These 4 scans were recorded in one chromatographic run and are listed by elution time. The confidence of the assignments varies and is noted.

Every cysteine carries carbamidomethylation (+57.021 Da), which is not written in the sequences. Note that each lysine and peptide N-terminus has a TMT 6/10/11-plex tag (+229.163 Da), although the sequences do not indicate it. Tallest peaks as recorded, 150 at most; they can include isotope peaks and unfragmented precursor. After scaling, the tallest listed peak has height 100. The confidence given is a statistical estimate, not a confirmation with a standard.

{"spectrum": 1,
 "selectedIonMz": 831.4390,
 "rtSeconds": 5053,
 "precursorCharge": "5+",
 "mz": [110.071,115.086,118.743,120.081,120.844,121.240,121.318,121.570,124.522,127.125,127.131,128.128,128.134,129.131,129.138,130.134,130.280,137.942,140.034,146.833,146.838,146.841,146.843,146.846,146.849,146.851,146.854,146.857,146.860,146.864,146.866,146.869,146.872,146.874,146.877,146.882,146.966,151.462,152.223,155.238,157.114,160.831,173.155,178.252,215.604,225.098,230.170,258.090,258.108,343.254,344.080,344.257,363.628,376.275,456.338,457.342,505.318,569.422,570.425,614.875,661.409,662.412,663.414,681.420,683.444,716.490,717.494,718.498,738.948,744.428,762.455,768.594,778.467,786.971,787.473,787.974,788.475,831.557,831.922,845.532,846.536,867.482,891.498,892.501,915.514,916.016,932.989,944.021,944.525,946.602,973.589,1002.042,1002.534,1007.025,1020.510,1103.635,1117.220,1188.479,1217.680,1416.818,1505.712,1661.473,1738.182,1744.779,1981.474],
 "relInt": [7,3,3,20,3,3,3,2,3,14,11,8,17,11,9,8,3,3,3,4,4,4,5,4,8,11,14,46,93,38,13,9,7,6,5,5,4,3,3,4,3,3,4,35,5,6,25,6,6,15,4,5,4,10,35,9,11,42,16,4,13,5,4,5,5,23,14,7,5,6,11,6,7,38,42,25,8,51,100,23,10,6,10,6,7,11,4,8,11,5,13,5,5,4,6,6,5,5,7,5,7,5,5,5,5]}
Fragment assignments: y1 +K at 376.275 | y2 +E at 505.318 | y4 +GV at 661.409 | y5 +T at 762.455 | y6 +E at 891.498 | y8++ +LK at 681.420 | y10++ +PN at 786.971 | y12++ +PC at 915.514 | y13++ +G at 944.021 | b1 +I at 343.254 | b2 +I at 456.338 | b3 +I at 569.422 | b4 +F at 716.490 | b5 +E at 845.532 | b6 +Q at 973.589 | b15++ at 1020.510 | imm. H at 110.071 | imm. F at 120.081 | intact tag at 230.170 | reporter at 127.125 | reporter at 127.131 | reporter at 128.128 | reporter at 128.134 | reporter at 129.131 | reporter at 129.138 | reporter at 130.134 | b1 iso1 at 344.257 | b2 iso1 at 457.342 | b3 iso1 at 570.425 | y4 iso1 at 662.412 | b4 iso1 at 717.494 | b4 iso2 at 718.498 | y10++ iso1 at 787.473 | y10++ iso2 at 787.974 | y10++ iso3 at 788.475 | b5 iso1 at 846.536 | y6 iso1 at 892.501 | y12++ iso1 at 916.016 | y13++ iso1 at 944.525
Putative peptide: IIIFEQEN(deam)FQGHSHELNGPCPNLKETGVEK (70%); else IIIFEQENFQ(deam)GHSHELNGPCPNLKETGVEK (5%); else something unlisted (25%)

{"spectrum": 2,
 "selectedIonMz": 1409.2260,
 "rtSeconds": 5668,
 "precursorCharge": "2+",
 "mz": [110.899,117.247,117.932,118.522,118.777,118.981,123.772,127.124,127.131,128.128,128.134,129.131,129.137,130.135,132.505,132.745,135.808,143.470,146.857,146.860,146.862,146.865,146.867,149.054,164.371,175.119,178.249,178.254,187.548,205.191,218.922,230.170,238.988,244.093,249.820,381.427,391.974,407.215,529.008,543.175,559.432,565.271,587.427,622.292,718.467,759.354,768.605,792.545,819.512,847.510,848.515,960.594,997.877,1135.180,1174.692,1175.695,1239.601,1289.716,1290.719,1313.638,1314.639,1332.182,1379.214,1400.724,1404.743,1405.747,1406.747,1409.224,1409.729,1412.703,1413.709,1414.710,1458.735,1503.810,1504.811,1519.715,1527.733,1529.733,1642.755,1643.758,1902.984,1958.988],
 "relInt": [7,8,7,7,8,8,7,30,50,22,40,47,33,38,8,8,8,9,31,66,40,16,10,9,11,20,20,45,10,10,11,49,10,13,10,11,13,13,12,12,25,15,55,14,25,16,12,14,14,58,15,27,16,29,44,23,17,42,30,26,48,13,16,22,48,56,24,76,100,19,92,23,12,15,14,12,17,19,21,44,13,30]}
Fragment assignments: y1 +R at 175.119 | y4 +FQD at 565.271 | y5 +G at 622.292 | y6 +H at 759.354 | y11 at 1313.638 | y12 +V at 1412.703 | y13 +D at 1527.733 | y14 +D at 1642.755 | b1 +K at 587.427 | b2 +M at 718.467 | b3 +E at 847.510 | b4 +I at 960.594 | b6 +VD at 1174.692 | b7 +D at 1289.716 | b8 +D at 1404.743 | b9 +V at 1503.810 | a1 at 559.432 | a3 at 819.512 | intact tag at 230.170 | reporter at 127.124 | reporter at 127.131 | reporter at 128.128 | reporter at 128.134 | reporter at 129.131 | reporter at 129.137 | reporter at 130.135 | b3 iso1 at 848.515 | b6 iso1 at 1175.695 | b7 iso1 at 1290.719 | y11 iso1 at 1314.639 | b8 iso1 at 1405.747 | b8 iso2 at 1406.747 | y12 iso1 at 1413.709 | y12 iso2 at 1414.710 | b9 iso1 at 1504.811 | y14 iso1 at 1643.758
Putative peptide: KMEIVDDDVPSLWAHGFQDR selected as M+1 (99%)
Monoisotopic mass: 2815.4369 Da | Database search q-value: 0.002

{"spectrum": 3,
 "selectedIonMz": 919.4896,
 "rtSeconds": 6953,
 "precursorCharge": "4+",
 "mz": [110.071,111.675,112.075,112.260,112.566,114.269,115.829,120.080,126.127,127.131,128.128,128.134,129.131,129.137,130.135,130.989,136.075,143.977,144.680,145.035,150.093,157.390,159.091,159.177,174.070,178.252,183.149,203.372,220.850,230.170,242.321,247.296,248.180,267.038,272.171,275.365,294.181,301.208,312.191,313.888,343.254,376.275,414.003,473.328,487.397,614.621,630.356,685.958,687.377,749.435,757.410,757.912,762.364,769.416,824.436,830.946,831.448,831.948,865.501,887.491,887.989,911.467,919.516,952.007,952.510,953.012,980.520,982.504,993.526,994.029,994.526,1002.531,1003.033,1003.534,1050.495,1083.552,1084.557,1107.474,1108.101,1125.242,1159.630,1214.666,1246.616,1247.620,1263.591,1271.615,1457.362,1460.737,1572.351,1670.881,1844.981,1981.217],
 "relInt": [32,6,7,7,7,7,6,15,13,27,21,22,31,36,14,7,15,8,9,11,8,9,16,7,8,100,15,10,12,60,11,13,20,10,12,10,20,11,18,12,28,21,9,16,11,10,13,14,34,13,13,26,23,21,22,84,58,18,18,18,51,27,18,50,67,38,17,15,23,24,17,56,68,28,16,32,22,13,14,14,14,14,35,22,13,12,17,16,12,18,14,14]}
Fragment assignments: y2 +PR at 272.171 | y6 at 630.356 | y7 +G at 687.377 | y8 +H at 824.436 | y9 +S at 911.467 | y10 +A at 982.504 | y11 +T at 1083.552 | y12 +Y at 1246.616 | y14 +TL at 1460.737 | y16 +PI at 1670.881 | b1 +I at 343.254 | b12++ at 757.410 | b13++ +F at 830.946 | b14++ +I at 887.491 | b15++ +E at 952.007 | b16++ +T at 1002.531 | b20++ at 1214.666 | b16-H2O++ at 993.526 | internal TPI-H2O at 294.181 | internal TPI at 312.191 | imm. H at 110.071 | imm. F at 120.080 | imm. Y at 136.075 | intact tag at 230.170 | reporter at 126.127 | reporter at 127.131 | reporter at 128.128 | reporter at 128.134 | reporter at 129.131 | reporter at 129.137 | reporter at 130.135 | b12++ iso1 at 757.912 | b13++ iso1 at 831.448 | b13++ iso2 at 831.948 | b14++ iso1 at 887.989 | b15++ iso1 at 952.510 | b15++ iso2 at 953.012 | b16-H2O++ iso1 at 994.029 | b16-H2O++ iso2 at 994.526 | b16++ iso1 at 1003.033 | b16++ iso2 at 1003.534 | y11 iso1 at 1084.557 | y12 iso1 at 1247.620
Putative peptide: IIENEGNRLSSAFIETPITLYTASHGASLSPR selected as M+1 (90%)
Monoisotopic mass: 3672.9314 Da | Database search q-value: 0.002

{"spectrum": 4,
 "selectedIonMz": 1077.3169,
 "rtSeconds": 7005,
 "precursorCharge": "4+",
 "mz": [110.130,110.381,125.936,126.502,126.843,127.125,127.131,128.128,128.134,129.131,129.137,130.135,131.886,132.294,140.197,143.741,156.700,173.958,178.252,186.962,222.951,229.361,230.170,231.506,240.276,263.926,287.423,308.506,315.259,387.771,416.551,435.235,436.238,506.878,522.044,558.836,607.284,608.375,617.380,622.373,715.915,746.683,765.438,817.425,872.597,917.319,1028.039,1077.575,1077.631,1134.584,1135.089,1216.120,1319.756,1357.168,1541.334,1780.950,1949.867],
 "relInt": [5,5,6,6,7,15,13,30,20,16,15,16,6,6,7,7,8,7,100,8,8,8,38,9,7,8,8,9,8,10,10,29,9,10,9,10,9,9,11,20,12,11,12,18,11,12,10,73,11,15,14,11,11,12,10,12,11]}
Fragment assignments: y3 +YPR at 435.235 | y5 +GD at 607.284 | y9 at 1319.756 | y13 at 1780.950 | y17++ at 1134.584 | y18++ +Y at 1216.120 | b4 at 872.597 | b8++ at 622.373 | intact tag at 230.170 | reporter at 127.125 | reporter at 127.131 | reporter at 128.128 | reporter at 128.134 | reporter at 129.131 | reporter at 129.137 | reporter at 130.135 | y3 iso1 at 436.238 | y17++ iso1 at 1135.089
Putative peptide: SVKVENGAWVAFEYPDFQGQ(deam)QFILEKGDYPR (40%); else SVKVENGAWVAFEYPDFQGQQ(deam)FILEKGDYPR (30%); else SVKVEN(deam)GAWVAFEYPDFQGQQFILEKGDYPR (10%); else something unlisted (20%)

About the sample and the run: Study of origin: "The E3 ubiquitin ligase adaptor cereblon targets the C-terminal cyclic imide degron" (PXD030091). Species in the dataset: Homo sapiens and Bos taurus. The study maps C-terminal cyclic imide post-translational modifications in proteins and tests whether the E3 ligase adaptor cereblon recognises them as degrons. Proteomes of tissues (red blood cells, bovine lens) and human cell lines were profiled by TMT-labelled quantitative proteomics to see how cereblon regulates these modifications globally. Conditions of this sample: material: eye lens; extract: tryptic peptides, high-pH reversed-phase fraction; fraction: 4. Digestion of the proteins employed trypsin. The measurements used Orbitrap Fusion Lumos as the mass spectrometer and HCD for fragmentation.